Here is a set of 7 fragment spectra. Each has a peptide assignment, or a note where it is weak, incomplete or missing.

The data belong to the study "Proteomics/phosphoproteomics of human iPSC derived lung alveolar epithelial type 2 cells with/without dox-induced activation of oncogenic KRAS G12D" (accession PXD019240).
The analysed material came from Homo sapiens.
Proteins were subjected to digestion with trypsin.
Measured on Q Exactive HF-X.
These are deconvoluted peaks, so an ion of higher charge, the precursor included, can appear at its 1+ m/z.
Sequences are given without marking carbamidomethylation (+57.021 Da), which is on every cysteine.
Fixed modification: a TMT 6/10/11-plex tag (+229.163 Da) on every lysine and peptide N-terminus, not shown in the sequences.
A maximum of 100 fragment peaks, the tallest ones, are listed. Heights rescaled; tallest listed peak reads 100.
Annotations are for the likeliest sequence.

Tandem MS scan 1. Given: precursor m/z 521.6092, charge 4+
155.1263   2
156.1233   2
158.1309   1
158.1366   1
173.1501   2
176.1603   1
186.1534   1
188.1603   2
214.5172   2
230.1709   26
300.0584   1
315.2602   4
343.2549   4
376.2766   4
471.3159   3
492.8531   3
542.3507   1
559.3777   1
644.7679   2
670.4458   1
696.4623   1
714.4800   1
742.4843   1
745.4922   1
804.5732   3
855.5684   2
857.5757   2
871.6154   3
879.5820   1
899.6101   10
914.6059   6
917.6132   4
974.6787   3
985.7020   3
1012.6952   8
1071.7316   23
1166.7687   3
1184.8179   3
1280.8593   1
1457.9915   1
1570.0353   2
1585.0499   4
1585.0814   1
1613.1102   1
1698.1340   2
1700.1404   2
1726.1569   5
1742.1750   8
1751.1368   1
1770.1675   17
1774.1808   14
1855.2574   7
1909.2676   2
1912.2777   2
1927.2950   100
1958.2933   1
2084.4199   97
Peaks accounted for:
- 376.2766: y1 +K
- 804.5732: y3 +AK
- 974.6787: y5 +GI
- 1071.7316: y6 +P
- 1184.8179: y7 +L
- 1613.1102: y9 +AK
- 343.2549: b1 +I
- 471.3159: b2 +Q
- 542.3507: b3 +A
- 899.6101: b4 +K
- 1012.6952: b5 +L
- 1166.7687: b7 +PG
- 315.2602: a1
- 871.6154: a4
- 230.1709: cleaved tag
Call: IQAKLPGIAKK - 0.99
Theoretical neutral mass: 2082.4064 Da
Taxon: Homo sapiens
Residues whose order the peaks leave open: A9-K10

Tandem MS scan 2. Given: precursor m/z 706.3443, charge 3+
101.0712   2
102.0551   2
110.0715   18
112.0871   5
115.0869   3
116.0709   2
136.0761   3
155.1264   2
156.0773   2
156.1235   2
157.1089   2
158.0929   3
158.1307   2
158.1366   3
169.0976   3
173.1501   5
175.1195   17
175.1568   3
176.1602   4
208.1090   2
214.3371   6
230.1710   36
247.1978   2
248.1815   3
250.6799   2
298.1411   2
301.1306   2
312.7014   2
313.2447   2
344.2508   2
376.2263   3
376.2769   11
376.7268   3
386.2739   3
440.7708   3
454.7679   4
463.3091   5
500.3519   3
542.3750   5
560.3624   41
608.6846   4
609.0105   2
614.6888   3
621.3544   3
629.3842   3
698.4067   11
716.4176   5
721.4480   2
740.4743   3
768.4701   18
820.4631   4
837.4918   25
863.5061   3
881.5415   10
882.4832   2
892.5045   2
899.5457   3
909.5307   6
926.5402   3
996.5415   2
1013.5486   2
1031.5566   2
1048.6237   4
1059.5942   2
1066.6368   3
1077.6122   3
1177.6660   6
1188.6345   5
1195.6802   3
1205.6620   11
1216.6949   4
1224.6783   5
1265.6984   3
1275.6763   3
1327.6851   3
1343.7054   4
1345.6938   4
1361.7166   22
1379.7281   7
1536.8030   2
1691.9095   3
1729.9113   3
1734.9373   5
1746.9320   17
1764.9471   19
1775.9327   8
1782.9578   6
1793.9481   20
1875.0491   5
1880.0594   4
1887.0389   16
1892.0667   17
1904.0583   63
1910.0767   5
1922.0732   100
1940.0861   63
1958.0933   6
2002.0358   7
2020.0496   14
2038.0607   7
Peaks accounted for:
- 376.2769: y1 +K
- 463.3091: y2 +S
- 560.3624: y3 +P
- 386.2739: b1 +R
- 542.3750: b2 +R
- 768.4701: b4 +PE
- 629.3842: y4-H3PO4
- 716.4176: y5-H3PO4
- 1013.5486: y8-H3PO4
- 376.2263: b4-NH3++
- 837.4918: b5-H3PO4
- 454.7679: b6-H3PO4++
- 1205.6620: b9-H3PO4
- 740.4743: a4
- 102.0551: immonium E
- 112.0871: immonium R-NH3
- 230.1710: cleaved tag
Call: RRPES(ph)APAESS(ph)PSK - 0.80; else RRPES(ph)APAES(ph)SPSK - 0.15
The fragments leave the site open.
Taxon: Homo sapiens

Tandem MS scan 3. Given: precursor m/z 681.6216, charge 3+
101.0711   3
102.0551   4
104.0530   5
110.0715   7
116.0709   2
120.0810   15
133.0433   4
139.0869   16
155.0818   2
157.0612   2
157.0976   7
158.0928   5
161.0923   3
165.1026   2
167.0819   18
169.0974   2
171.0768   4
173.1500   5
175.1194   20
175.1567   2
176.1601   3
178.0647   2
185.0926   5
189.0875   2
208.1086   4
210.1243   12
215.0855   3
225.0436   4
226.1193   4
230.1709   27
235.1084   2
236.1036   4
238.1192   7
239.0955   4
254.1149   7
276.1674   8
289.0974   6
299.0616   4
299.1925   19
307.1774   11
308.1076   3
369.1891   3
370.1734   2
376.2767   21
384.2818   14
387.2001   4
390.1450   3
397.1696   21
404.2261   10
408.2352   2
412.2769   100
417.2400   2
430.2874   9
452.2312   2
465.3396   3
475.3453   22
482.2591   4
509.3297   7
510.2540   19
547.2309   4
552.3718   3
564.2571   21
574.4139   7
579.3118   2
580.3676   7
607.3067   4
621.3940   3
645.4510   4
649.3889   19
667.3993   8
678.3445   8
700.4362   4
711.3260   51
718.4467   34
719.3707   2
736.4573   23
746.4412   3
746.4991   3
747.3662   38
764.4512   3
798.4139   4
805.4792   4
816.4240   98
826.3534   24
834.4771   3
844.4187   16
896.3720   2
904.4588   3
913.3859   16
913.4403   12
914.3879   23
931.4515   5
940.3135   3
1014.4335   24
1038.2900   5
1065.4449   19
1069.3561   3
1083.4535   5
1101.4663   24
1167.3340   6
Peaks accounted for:
- 175.1194: y1 +R
- 276.1674: y2 +T
- 404.2261: y3 +Q
- 564.2571: y4 +C
- 711.3260: y5 +F
- 826.3534: y6 +D
- 913.3859: y7 +S
- 1014.4335: y8 +T
- 1101.4663: y9 +S
- 397.1696: b1 +S(ph)
- 510.2540: b2 +L
- 607.3067: b3 +P
- 678.3445: b4 +A
- 158.0928: y1-NH3
- 387.2001: y3-NH3
- 547.2309: y4-NH3
- 1083.4535: y9-H2O
- 412.2769: b2-H3PO4
- 509.3297: b3-H3PO4
- 580.3676: b4-H3PO4
- 747.3662: b5-H3PO4
- 844.4187: b6-H3PO4
- 931.4515: b7-H3PO4
- 482.2591: a2
- 579.3118: a3
- 157.0976: internal-PS-CO
- 161.0923: internal-ST-CO
- 167.0819: internal-PS-H2O
- 169.0974: internal-PA
- 171.0768: internal-ST-H2O
- 185.0926: internal-PS
- 189.0875: internal-ST
- 289.0974: internal-CQ
- 308.1076: internal-FC
- 390.1450: internal-CQT
- 101.0711: immonium Q
- 120.0810: immonium F
- 133.0433: immonium C(cam)
- 230.1709: cleaved tag
Call: S(ph)LPAS(ph)PSTSDFCQTR - 0.85; else S(ph)LPASPS(ph)TSDFCQTR - 0.10
The fragments leave the site open.
Theoretical neutral mass: 2041.8420 Da
Taxon: Homo sapiens
Residues whose order the peaks leave open: S5-P6

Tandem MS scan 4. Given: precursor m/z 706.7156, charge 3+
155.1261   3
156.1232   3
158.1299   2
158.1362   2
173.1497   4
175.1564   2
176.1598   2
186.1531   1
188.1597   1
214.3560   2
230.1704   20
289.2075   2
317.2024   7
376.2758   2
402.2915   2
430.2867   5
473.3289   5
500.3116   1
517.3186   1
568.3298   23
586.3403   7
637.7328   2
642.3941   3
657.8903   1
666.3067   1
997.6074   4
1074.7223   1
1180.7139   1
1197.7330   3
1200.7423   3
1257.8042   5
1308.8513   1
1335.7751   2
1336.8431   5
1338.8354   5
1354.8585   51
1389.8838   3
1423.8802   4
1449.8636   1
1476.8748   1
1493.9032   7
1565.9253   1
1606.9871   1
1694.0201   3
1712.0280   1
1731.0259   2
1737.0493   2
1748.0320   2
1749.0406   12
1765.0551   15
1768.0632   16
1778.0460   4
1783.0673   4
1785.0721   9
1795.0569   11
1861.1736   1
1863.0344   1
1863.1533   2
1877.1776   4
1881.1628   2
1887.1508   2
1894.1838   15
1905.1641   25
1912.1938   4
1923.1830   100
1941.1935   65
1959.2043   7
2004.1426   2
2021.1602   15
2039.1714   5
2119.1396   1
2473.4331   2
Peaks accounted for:
- 376.2758: y1 +K
- 473.3289: y2 +P
- 317.2024: b1 +S
- 430.2867: b2 +L
- 517.3186: b3 +S
- 1336.8431: y8-H3PO4
- 586.3403: b4-H3PO4
- 666.3067: b4-H2O
- 289.2075: a1
- 402.2915: a2
- 230.1704: cleaved tag
Call: SLSS(ph)PPS(ph)SKRPK - 0.45; else SLSS(ph)PPSS(ph)KRPK - 0.35; else SLS(ph)S(ph)PPSSKRPK - 0.05
The fragments leave the site open.
Taxon: Homo sapiens

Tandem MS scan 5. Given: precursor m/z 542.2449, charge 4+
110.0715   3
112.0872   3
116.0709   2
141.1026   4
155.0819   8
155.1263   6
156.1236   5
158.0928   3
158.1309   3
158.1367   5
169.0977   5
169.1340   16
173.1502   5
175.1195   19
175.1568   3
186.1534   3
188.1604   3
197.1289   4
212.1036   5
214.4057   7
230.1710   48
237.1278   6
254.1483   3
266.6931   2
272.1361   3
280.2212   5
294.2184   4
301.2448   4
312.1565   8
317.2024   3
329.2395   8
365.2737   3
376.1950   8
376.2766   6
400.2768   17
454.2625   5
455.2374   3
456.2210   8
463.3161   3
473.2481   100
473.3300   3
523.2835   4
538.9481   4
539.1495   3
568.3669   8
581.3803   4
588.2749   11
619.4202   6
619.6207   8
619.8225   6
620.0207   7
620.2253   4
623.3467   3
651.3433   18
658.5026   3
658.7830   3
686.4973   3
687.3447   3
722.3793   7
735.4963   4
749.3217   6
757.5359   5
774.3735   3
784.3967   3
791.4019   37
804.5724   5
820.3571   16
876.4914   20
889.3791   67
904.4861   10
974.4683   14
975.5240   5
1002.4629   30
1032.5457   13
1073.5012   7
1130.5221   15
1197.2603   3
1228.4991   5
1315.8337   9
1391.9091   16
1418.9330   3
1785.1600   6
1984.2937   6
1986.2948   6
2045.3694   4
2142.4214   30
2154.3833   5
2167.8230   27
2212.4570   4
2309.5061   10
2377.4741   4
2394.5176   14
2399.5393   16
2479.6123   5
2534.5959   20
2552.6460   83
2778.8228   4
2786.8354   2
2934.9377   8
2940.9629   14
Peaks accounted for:
- 175.1195: y1 +R
- 376.1950: y3 +SN
- 473.2481: y4 +P
- 237.1278: y4++
- 588.2749: y5 +D
- 687.3447: y6 +V
- 784.3967: y7 +P
- 317.2024: b1 +S
- 454.2625: b2 +H
- 749.3217: b4 +S(ph)Q
- 820.3571: b5 +A
- 1228.4991: b9
- 158.0928: y1-NH3
- 272.1361: y2-NH3
- 455.2374: y4-H2O
- 456.2210: y4-NH3
- 523.2835: b3-H3PO4
- 651.3433: b4-H3PO4
- 722.3793: b5-H3PO4
- 889.3791: b6-H3PO4
- 1002.4629: b7-H3PO4
- 1073.5012: b8-H3PO4
- 1130.5221: b9-H3PO4
- 212.1036: internal-GPG
- 254.1483: internal-GPV
- 312.1565: internal-PVD
- 110.0715: immonium H
- 112.0872: immonium R-NH3
- 230.1710: cleaved tag
Call: SHS(ph)QAS(ph)LAGPGPVDPSNR - 0.99
Theoretical neutral mass: 2164.9507 Da
Taxon: Homo sapiens
Residues whose order the peaks leave open: S3-Q4, S6-G9, P10-G11, S16-N17

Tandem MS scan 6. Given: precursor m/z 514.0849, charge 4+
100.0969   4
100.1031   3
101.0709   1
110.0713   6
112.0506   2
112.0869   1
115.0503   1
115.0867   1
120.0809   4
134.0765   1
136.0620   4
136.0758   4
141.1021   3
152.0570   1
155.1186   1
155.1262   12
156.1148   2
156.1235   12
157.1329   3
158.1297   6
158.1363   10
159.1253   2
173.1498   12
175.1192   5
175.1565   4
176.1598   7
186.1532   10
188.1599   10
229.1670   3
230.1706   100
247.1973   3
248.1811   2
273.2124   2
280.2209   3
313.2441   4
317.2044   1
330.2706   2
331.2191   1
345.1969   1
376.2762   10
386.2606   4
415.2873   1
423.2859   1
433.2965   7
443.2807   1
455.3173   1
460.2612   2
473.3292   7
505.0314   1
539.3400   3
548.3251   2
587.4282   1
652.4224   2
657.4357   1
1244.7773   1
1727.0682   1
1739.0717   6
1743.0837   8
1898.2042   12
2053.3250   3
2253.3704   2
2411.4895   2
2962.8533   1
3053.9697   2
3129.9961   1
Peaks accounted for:
- 376.2762: y1 +K
- 539.3400: y2 +Y
- 652.4224: y3 +I
- 331.2191: b1 +T
- 460.2612: b2 +E
- 2053.3250: p
- 136.0758: immonium Y
- 230.1706: cleaved tag
Call: TEINKKIYK - 0.90
Theoretical neutral mass: 2052.3118 Da
Taxon: Homo sapiens
Residues whose order the peaks leave open: I3-K6

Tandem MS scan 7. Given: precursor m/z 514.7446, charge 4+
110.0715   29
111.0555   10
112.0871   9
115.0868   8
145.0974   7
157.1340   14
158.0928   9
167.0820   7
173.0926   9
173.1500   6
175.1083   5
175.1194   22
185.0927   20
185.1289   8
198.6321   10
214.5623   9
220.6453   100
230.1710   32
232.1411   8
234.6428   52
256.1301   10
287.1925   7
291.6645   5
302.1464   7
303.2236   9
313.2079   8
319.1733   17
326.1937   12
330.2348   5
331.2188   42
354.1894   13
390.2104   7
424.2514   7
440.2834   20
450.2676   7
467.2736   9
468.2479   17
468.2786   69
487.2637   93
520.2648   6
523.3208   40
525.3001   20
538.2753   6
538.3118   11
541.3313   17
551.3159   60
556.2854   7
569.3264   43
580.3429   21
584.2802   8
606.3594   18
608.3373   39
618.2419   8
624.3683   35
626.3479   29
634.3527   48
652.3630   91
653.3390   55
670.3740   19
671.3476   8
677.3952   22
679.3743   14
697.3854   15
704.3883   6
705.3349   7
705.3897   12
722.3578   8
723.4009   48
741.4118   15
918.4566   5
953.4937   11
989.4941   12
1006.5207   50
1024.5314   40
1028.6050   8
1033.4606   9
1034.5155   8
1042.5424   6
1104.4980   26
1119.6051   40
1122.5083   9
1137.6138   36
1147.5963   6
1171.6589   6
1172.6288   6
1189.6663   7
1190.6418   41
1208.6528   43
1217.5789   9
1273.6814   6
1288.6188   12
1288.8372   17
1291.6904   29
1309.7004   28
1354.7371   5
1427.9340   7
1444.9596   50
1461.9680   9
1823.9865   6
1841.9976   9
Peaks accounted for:
- 175.1194: y1 +R
- 232.1411: y2 +G
- 319.1733: y3 +S
- 390.2104: y4 +A
- 487.2637: y5 +P
- 331.2188: b1 +T
- 468.2786: b2 +H
- 234.6428: b2++
- 569.3264: b3 +T
- 670.3740: b4 +T
- 741.4118: b5 +A
- 158.0928: y1-NH3
- 302.1464: y3-NH3
- 556.2854: y6-H3PO4
- 1033.4606: y10-H3PO4
- 1104.4980: y11-H3PO4
- 1217.5789: y12-H3PO4
- 450.2676: b2-H2O
- 551.3159: b3-H2O
- 652.3630: b4-H2O
- 723.4009: b5-H2O
- 1288.6188: b10-NH3
- 303.2236: a1
- 440.2834: a2
- 541.3313: a3
- 145.0974: internal-TA-CO
- 157.1340: internal-AL-CO
- 173.0926: internal-TA
- 185.1289: internal-AL
- 256.1301: internal-PAS
- 110.0715: immonium H
- 112.0871: immonium R-NH3
- 230.1710: cleaved tag
Call: THTTALAGRS(ph)PS(ph)PASGR - 0.98
Theoretical neutral mass: 2054.9503 Da
Taxon: Homo sapiens
Residues whose order the peaks leave open: L6-S12